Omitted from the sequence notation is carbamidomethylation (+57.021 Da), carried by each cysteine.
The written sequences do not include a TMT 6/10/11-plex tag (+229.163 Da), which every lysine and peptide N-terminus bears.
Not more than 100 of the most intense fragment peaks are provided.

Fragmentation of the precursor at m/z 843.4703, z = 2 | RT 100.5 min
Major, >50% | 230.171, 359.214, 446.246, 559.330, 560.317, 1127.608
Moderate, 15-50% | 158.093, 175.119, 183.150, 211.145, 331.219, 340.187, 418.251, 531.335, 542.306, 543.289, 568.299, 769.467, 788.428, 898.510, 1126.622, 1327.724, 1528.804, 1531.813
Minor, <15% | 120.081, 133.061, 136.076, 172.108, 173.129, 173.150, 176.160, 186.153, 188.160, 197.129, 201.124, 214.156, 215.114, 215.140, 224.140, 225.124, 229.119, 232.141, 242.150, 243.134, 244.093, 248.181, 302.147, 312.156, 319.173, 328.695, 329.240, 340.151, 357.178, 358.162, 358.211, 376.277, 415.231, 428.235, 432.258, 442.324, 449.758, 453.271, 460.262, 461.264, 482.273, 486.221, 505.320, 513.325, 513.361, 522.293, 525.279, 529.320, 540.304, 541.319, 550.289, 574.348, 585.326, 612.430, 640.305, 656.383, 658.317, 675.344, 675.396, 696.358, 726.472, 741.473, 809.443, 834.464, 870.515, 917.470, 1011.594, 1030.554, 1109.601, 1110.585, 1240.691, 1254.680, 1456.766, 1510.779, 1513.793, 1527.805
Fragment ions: 158.093 = y1-17, 173.129 = int. SL-28, 175.119 = y1, 183.150 = int. LP-28, 201.124 = int. SL, 211.145 = int. LP, 214.156 = int. QL-28, 215.114 = y2-17, 215.140 = int. IE-28, 225.124 = int. IE-18, 229.119 = int. LD, 230.171 = cleaved tag, 232.141 = y2, 242.150 = int. QL, 243.134 = int. IE, 244.093 = int. DQ, 302.147 = y3-17, 319.173 = y3, 331.219 = a1, 340.151 = int. ELD-18, 340.187 = int. PIE, 357.178 = int. LDQ, 358.162 = int. ELD, 359.214 = b1, 415.231 = y4-17, 418.251 = a2, 428.235 = b2-18, 432.258 = y4, 446.246 = b2, 453.271 = int. LPIE, 486.221 = int. ELDQ, 531.335 = a3, 541.319 = b3-18, 542.306 = y5-18, 543.289 = y5-17, 559.330 = b3, 560.317 = y5, 568.299 = int. PIELD, 656.383 = b4, 658.317 = y6-17, 675.344 = y6, 696.358 = int. PIELDQ, 741.473 = a5, 769.467 = b5, 788.428 = y7, 834.464 = precursor-18^2+, 870.515 = a6, 898.510 = b6, 917.470 = y8, 1011.594 = b7, 1030.554 = y9, 1109.601 = y10-18, 1110.585 = y10-17, 1126.622 = b8, 1127.608 = y10, 1240.691 = y11, 1254.680 = b9, 1327.724 = y12
ID: ESLPIELDQLSGR
Probability: 0.99
Molecular formula: C70[13C]4H125N18[15N]O25; Mass error: +3.7 ppm; Bonds covered: 12 of 12; Protein's organism: Mus musculus; Order taken from the database: none

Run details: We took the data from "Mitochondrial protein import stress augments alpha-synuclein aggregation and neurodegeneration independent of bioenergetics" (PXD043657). In terms of species, the sample is from Mus musculus. Conditions of this sample: material: spinal cord, Triton X-100 insoluble fraction; extract: 0.5% Triton X-100 insoluble fraction. Digestion was done with trypsin. The mass spectrometer used for acquisition was Orbitrap Fusion Lumos.